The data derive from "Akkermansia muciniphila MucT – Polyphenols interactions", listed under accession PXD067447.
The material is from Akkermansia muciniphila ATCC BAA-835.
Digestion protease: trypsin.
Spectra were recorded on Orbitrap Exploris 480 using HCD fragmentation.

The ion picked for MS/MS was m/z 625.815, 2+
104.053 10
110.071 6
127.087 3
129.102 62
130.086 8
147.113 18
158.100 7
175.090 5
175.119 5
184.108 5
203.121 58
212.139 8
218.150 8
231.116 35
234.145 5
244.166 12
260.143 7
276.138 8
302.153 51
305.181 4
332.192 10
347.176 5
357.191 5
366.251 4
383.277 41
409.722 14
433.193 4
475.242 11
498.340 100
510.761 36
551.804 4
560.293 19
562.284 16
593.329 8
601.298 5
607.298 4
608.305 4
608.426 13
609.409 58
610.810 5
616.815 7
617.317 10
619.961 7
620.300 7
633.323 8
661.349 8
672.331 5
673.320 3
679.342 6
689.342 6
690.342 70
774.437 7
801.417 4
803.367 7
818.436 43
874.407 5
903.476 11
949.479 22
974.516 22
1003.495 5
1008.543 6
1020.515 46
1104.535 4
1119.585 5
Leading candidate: MVAMKGATENAK
Probability correct: 0.99
Elemental formula: C51H91N15O17S2; Calculated mass: 1249.6159 Da; Protein match: ATP synthase gamma chain (atpG, B2UNX5); Residues: 246-257; Taxon: Akkermansia muciniphila; Precursor neutral mass: 1249.615 Da
Explained peaks: imm M 104.053, y1-H2O 129.102, y1-NH3 130.086, y1 147.113, a2 203.121, y2 218.150, b2 231.116, MK internal 260.143, b3 302.153, y3 332.192, y8++ 409.722, b4 433.193, y9++ 475.242, y10++ 510.761, y11++ 560.293, y5 562.284, precursor-H2O++ 616.815, precursor-H2O++ M+1 617.317, y6 633.323, a7 661.349, y7-NH3 673.320, b7 689.342, y7 690.342, y8-NH3 801.417, y8 818.436, y9 949.479, y10-NH3 1003.495, y10 1020.515, y11 1119.585